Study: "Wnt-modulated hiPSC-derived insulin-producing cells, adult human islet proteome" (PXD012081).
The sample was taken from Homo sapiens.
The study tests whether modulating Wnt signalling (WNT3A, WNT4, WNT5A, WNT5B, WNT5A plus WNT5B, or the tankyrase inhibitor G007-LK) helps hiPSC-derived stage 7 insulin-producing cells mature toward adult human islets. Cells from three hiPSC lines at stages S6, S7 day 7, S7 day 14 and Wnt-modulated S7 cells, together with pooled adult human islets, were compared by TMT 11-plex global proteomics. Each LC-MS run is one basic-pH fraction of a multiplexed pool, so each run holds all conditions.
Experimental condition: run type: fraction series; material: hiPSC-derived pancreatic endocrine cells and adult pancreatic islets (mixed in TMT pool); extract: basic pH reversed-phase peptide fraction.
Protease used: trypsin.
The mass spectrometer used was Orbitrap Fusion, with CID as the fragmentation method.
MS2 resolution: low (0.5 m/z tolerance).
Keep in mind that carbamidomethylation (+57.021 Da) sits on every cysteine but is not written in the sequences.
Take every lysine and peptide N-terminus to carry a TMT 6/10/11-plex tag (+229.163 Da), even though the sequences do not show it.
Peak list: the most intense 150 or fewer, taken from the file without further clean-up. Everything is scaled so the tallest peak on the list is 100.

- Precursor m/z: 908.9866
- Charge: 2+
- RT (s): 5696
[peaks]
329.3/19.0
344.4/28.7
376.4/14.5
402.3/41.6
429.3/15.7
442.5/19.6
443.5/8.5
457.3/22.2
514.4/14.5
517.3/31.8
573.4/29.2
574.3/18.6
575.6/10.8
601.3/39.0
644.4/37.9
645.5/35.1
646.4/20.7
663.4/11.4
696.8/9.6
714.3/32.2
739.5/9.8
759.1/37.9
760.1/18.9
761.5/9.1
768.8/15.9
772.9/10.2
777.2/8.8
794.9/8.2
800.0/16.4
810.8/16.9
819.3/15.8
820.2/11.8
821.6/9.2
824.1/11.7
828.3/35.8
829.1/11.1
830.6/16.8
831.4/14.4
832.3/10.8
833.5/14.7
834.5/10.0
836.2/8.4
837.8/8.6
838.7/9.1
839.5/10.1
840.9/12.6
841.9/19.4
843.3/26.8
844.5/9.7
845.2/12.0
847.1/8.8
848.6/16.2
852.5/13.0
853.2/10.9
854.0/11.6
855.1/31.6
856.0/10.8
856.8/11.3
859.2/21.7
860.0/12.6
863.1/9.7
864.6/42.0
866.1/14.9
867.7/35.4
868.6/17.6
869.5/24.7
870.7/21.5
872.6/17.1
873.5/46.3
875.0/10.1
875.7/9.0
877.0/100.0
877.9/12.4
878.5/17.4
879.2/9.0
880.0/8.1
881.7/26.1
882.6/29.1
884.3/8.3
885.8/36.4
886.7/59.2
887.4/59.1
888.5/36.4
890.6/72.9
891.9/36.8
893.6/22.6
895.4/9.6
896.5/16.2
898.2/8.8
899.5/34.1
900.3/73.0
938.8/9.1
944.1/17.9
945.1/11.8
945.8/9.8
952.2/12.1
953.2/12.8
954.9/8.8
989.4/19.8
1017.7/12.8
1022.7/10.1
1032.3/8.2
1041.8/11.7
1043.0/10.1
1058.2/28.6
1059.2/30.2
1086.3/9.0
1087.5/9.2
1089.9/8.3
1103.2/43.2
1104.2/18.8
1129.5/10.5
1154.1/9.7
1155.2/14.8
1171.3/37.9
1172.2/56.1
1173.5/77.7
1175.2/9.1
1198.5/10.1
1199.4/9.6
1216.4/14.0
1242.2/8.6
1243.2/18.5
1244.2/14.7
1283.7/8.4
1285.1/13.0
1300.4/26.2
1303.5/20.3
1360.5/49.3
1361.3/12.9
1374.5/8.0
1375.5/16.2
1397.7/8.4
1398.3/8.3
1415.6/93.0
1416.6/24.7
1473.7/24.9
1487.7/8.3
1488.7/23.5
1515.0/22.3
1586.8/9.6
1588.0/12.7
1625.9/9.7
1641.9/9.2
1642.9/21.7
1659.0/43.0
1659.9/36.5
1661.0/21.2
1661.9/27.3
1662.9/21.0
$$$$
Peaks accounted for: 402.3 y3 +VQR, 517.3 y4 +D, 759.1 y6 +LQ(+0.98), 989.4 y8 +TE, 1103.2 y9 +N, 1216.4 y10 +I, 1303.5 y11 +S, 1360.5 y12 +G, 1473.7 y13 +L, 457.3 b2 +NL, 601.3 b4 +GS, 714.3 b5 +I, 828.3 b6 +N, 1300.4 b10, 1415.6 b11 +D, 760.1 y6 13C, 829.1 b6 13C, 1104.2 y9 13C, 1416.6 b11 13C
Best hit: NLGSINTELQ(+0.98)DVQR (prob. 95%)
Molecular formula: C73[13C]4H130N21[15N]O28 | Calculated mass: 1815.9529 Da | Explained intensity: 19% | Bonds covered: 9 of 13 | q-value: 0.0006 | Measured neutral mass: 1815.959 Da | Residues the ladder does not order: T7-E8, L9-Q10, V12-R14